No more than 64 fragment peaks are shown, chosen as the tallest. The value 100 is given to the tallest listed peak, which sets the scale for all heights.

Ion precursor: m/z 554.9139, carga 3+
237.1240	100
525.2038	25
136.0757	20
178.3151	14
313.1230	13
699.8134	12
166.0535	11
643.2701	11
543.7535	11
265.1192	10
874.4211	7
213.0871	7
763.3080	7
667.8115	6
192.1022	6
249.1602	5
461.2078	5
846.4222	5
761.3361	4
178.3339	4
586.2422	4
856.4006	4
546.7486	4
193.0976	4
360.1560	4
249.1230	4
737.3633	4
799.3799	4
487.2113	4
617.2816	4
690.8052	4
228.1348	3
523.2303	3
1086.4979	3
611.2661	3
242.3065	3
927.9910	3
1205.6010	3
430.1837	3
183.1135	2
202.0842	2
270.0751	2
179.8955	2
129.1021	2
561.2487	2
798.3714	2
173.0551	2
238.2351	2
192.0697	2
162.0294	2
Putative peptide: TYLNGDHVTHPDFM(+15.99) (prob. 99%)
Mods: oxidation on M14
Calculated monoisotopic mass: 1661.7144 Da
Precursor error: +3.3 ppm
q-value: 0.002
Peptide ends: one end was not made by the enzyme
Stretches of unproven order: T1-Y2, G5-V8, T9-H10, P11-D12
Fragment annotation: 237.1240 [a2+], 525.2038 [y4+], 136.0757 [immonium Y], 313.1230 [y2+], 699.8134 [y12++], 166.0535 [y1+], 643.2701 [y11++], 265.1192 [b2+], 213.0871 [int PD], 763.3080 [y6+], 667.8115 [y12-CH4SO++], 461.2078 [y4-CH4SO+], 586.2422 [y10++], 360.1560 [int PDF], 249.1230 [y2-CH4SO+], 690.8052 [y12-H2O++], 228.1348 [int LN], 611.2661 [y11-CH4SO++], 173.0551 [int GD]

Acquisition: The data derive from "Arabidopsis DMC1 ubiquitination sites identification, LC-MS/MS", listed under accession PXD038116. Sample conditions: organism: Arabidopsis thaliana; material: recombinant DMC1 protein purified from Escherichia coli; treatment: in vitro ubiquitination assay. The digest was prepared with trypsin. The instrument in this experiment was Orbitrap Fusion Lumos.